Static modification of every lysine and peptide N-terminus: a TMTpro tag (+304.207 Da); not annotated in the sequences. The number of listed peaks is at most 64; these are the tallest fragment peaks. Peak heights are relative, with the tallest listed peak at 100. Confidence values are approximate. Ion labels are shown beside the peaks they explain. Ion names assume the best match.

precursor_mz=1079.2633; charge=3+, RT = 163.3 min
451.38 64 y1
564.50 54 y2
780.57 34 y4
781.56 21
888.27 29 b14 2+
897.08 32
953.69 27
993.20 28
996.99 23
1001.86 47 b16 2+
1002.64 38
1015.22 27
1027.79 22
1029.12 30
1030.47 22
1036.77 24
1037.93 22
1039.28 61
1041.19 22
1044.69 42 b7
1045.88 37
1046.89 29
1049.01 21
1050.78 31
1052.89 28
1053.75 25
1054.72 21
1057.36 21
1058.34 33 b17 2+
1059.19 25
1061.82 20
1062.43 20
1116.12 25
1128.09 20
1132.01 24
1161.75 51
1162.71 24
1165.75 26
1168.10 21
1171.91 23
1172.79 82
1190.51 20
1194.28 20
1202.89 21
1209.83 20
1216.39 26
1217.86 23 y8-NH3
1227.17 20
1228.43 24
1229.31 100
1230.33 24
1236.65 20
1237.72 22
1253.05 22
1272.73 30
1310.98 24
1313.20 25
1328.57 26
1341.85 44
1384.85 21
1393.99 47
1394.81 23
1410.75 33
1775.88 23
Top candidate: LLGELDVGDSEENVQVLDLLSELK, 60%
Precursor neutral mass: 3234.768 Da

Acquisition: Sample: Homo sapiens. Conditions of this sample: strain: HEK293T; material: cultured cells; extract: AHA-labelled newly synthesized proteins, streptavidin enrichment. The protease here was trypsin. Which instrument and fragmentation? Orbitrap Fusion Lumos and CID. Fragment masses are of low resolution, good to about 0.5 m/z.